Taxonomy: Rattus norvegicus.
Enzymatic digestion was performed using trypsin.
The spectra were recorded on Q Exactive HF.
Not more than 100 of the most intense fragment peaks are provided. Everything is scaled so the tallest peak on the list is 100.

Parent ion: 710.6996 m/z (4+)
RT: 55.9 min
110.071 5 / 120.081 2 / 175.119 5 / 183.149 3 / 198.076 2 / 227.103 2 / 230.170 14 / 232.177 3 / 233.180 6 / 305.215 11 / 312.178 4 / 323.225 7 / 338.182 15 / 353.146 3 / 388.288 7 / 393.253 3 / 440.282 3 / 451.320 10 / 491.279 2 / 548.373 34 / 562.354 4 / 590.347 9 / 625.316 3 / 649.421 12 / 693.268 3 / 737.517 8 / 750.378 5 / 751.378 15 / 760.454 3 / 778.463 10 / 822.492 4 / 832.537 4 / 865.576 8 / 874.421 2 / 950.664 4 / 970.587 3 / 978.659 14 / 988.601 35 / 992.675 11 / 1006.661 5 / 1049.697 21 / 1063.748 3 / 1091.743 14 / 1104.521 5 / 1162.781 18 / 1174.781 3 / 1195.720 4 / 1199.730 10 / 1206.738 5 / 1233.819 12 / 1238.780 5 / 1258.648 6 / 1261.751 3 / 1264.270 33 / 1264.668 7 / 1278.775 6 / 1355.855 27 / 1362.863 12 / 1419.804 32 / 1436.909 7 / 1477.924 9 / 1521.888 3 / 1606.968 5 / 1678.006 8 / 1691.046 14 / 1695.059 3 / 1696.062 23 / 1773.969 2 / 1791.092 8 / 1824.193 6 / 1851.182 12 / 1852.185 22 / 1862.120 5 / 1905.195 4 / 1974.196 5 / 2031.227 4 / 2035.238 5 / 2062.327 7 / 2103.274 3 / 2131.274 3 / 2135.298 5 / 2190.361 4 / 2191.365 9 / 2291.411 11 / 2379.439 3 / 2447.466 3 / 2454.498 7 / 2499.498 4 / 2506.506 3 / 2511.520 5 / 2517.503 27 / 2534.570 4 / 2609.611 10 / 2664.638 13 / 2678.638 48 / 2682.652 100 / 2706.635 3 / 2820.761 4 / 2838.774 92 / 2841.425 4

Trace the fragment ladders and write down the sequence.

Precursor m/z = 710.6996, charge = 4+, neutral mass = 2838.769 Da.

For the y series, read from the C-terminus and start from water plus a proton (19.018):
y1 451.320: +432.302 = K(+304.21)
y2 548.373: +97.053 = P
y3 649.421: +101.048 = T
y4 778.463: +129.042 = E
y6 988.601: +210.138 = a gap that fits L/I + P (order open)
y8 1477.924: +489.323 = a gap that fits G + K(+304.21) (order open)
y9 1606.968: +129.044 = E
y10 1678.006: +71.038 = A
y11 1791.092: +113.086 = L/I
y12 1862.120: +71.028 = A
y14 2103.274: +241.154 = a gap that fits L/I + Q (order open)
Last y -> MH+ (whole peptide): 736.50 = K(+304.21) with the terminal +304.21

In the b series, reading runs from the N-terminus and begins at a proton (1.007):
b1 737.517: +736.510 = K(+304.21) with the terminal +304.21
b2 865.576: +128.059 = Q
b3 978.659: +113.083 = L/I
b4 1049.697: +71.038 = A
b5 1162.781: +113.084 = L/I
b6 1233.819: +71.038 = A
b7 1362.863: +129.044 = E
b9 1852.185: +489.322 = a gap that fits G + K(+304.21) (order open)
b11 2062.327: +210.142 = a gap that fits L/I + P (order open)
b12 2191.365: +129.038 = E
From: last b ion; to: whole peptide (MH+ - H2O); difference: 630.40 = a gap of unknown composition

Partial sequence: [+304.2071]-K[+304.2071]QLALAE<gap 489.322><gap 210.142>ETPK[+304.2071]. Mass does not tell L from I, so L stands for either.

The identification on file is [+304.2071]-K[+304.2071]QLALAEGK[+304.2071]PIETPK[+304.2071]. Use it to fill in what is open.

GK[+304.2071] weighs 489.324, for the gap of 489.322.
PI weighs 210.137, for the gap of 210.142.
Peptide mass: 2838.769 Da (calculated).

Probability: 99%
Fragment ions: 988.601: y6 | 548.373: y2 | 1852.185: b9 | 1049.697: b4 | 1162.781: b5 | 978.659: b3 | 649.421: y3 | 1233.819: b6 | 1362.863: b7 | 305.215: intact tag | 778.463: y4 | 451.320: y1 | 2191.365: b12 | 1477.924: y8 | 737.517: b1 | 865.576: b2 | 1791.092: y11 | 1678.006: y10 | 2062.327: b11 | 1824.193: a9 | 1862.120: y12 | 1606.968: y9 | 950.664: a3 | 2103.274: y14 | 760.454: y4-18 | 970.587: y6-18